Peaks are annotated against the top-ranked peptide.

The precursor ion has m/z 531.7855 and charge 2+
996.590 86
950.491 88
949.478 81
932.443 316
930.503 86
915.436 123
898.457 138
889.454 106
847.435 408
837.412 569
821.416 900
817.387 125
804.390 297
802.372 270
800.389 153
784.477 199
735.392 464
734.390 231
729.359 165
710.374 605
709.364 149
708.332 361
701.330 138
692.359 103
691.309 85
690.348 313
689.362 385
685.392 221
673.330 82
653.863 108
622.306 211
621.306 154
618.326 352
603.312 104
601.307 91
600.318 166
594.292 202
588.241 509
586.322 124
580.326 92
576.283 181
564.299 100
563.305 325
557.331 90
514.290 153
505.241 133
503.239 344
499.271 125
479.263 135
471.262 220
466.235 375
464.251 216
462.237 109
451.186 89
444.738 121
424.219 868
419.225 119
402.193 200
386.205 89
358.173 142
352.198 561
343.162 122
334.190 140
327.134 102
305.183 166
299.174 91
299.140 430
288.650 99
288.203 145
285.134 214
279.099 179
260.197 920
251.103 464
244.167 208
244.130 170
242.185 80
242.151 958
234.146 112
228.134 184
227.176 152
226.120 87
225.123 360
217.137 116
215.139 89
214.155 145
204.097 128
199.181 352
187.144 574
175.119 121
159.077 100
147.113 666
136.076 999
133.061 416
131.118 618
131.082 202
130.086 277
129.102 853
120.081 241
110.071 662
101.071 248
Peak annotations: 133.061 = y1; 204.097 = y2; 479.263 = y4; 594.292 = y5; 708.332 = y6; 821.416 = y7; 949.478 = y8; 242.151 = b2; 930.503 = b8; 462.237 = y4-NH3; 576.283 = y5-H2O; 691.309 = y6-NH3; 804.390 = y7-NH3; 932.443 = y8-NH3; 466.235 = y8-H2O++; 225.123 = b2-NH3; 214.155 = a2; 343.162 = int LND; 358.173 = int NDK; 505.241 = int NDKF; 101.071 = Q immonium; 120.081 = F immonium
Candidate: IQLNDKFAN, 0.99
Modifications: none | Formula: C47H75N13O15 | Share of listed intensity explained: 23% | Bond coverage: 7 of 8 | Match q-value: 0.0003 | From protein: Biopolymer transport protein ExbD/TolR (Celly_1829, F0RC18) | Location: 85-93 | Observed mass: 1061.556 Da | Peptide ends: one end was not made by the enzyme | Order not shown by the fragments: K6-F7

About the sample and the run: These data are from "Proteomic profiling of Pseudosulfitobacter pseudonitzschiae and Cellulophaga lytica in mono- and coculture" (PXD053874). The study covers Cellulophaga lytica and Pseudosulfitobacter pseudonitzschiae. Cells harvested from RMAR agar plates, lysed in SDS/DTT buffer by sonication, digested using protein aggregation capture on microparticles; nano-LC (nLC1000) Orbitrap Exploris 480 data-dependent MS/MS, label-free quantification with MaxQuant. Sample details: material: cells from agar colonies; medium: RMAR agar (1.2% agar). Proteins were digested with trypsin. Instrument: Orbitrap Exploris 480; fragmentation: HCD.